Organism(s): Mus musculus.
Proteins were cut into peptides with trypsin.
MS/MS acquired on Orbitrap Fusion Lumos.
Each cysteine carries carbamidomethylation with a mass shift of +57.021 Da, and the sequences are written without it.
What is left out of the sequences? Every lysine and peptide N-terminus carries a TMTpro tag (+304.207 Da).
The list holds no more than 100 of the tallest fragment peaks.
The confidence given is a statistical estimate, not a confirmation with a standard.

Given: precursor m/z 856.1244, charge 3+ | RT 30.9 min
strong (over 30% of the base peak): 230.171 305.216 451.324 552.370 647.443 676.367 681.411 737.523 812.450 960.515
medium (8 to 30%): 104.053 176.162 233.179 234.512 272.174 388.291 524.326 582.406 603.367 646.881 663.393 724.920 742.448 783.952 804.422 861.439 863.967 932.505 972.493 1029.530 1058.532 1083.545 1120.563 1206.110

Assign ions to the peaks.
104.053 immonium M; 305.216 cleaved tag; 451.324 y1; 524.326 b3++; 552.370 y2; 603.367 b5++; 646.881 b6++; 663.393 y3-H2O; 681.411 y3; 724.920 b8-H2O++; 737.523 b1; 812.450 y4; 972.493 y5; 1058.532 b13++

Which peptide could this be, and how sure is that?
KYFGTSSSQCMETK, 99%
Probable second peptide in the scan: NQQEGVCPEGSIDNSPVK, charge 3, m/z 856.11; its peaks: 647.443 y3; 804.422 b4; 861.439 b5; 960.515 b6